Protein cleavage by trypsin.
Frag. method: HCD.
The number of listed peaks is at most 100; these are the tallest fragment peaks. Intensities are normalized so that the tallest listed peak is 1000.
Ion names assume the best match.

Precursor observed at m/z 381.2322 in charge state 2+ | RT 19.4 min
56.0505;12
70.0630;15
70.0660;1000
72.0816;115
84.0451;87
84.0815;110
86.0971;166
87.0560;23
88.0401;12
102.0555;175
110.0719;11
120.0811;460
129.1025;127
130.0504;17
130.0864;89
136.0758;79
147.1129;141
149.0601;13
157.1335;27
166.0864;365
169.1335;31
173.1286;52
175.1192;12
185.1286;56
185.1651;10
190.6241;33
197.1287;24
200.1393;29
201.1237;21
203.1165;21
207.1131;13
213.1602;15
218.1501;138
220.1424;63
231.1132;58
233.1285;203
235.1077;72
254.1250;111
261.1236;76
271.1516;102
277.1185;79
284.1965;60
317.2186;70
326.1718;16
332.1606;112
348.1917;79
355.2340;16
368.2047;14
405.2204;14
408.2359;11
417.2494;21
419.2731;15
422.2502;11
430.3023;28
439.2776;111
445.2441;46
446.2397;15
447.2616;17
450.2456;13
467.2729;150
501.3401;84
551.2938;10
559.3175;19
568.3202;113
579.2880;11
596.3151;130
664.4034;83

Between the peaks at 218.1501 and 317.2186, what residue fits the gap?
Difference 99.0685, in line with valine (V) (residue mass 99.0684).

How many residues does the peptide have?
7 amino acid residues.

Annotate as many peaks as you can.
147.1129 is y1 +K, 218.1501 is y2 +A, 317.2186 is y3 +V, 430.3023 is y4 +L, 501.3401 is y5 +A, 664.4034 is y6 +Y, 261.1236 is b2 +PY, 332.1606 is b3 +A, 445.2441 is b4 +L, 129.1025 is y1-H2O, 130.0864 is y1-NH3, 200.1393 is y2-H2O, 201.1237 is y2-NH3, 233.1285 is a2, 417.2494 is a4, 157.1335 is internal AL-CO, 185.1286 is internal AL, 185.1651 is internal LV-CO, 207.1131 is internal YA-CO, 213.1602 is internal LV, 235.1077 is internal YA, 284.1965 is internal ALV, 348.1917 is internal YAL, 355.2340 is internal ALVA, 447.2616 is internal YALV, 70.0660 is P immonium, 72.0816 is V immonium, 84.0815 is K-NH3 immonium, 86.0971 is L/I immonium, 136.0758 is Y immonium

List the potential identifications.
PYALVAK 0.99

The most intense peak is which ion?
m/z: 70.0660 | Ion: P immonium | Description: the immonium ion of proline

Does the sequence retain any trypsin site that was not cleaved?
The peptide contains none.

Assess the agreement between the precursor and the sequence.
That is an error of +2.0 ppm, since the calculated m/z is 381.2314.